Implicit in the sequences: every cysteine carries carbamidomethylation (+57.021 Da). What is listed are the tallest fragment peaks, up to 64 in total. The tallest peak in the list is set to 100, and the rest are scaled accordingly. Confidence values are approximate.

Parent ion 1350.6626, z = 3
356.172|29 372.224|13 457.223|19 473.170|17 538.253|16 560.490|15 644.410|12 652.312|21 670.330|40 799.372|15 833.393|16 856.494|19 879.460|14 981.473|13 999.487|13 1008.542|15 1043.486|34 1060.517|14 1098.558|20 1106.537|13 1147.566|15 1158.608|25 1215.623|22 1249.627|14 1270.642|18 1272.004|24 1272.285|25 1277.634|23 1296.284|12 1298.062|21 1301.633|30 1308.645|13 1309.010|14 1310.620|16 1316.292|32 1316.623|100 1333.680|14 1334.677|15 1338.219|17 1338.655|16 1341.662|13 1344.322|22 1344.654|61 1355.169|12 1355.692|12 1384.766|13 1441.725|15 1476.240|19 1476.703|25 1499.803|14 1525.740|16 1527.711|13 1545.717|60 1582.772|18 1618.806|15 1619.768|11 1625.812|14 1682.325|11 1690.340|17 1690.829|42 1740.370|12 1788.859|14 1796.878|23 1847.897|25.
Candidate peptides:
#1 FAHTNVESLVNEYDDNGEGIILFRPSHLTNKFEDK as its M+1 isotope, probability 0.40
#2 FAHTNVESLVNEYDDN[Deamidated]GEGIILFRPSHLTNKFEDK, probability 0.25
#3 FAHTNVESLVNEYDDNGEGIILFRPSHLTN[Deamidated]KFEDK, probability 0.25
Protein: Protein disulfide-isomerase A3 (PDIA3, P30101); Protein positions: 184-218; Protein's organism: Homo sapiens
Matched peaks (best match):
* 356.172 = b3
* 457.223 = b4
* 538.253 = y4
* 652.312 = b6-H2O
* 670.330 = b6
* 799.372 = b7
* 981.473 = b9-H2O
* 999.487 = b9
* 1098.558 = b10
* 1215.623 = y21++
* 1277.634 = y33+++
* 1341.662 = b12
* 1344.322 = precursor-H2O+++
* 1344.654 = precursor-NH3+++
* 1476.240 = y25++
* 1525.740 = y26++
* 1618.806 = y13
* 1625.812 = y28++
* 1690.340 = y29++
* 1690.829 = y29++ 13C
* 1796.878 = y31++

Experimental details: Sampled organism(s): Homo sapiens. Sample conditions: strain: NB4; material: cells; medium: RPMI-1640; method: label-free nanoLC-MS/MS, Q Exactive, Top10 HCD. Digestion of the proteins employed trypsin. Precursor fragmentation: HCD.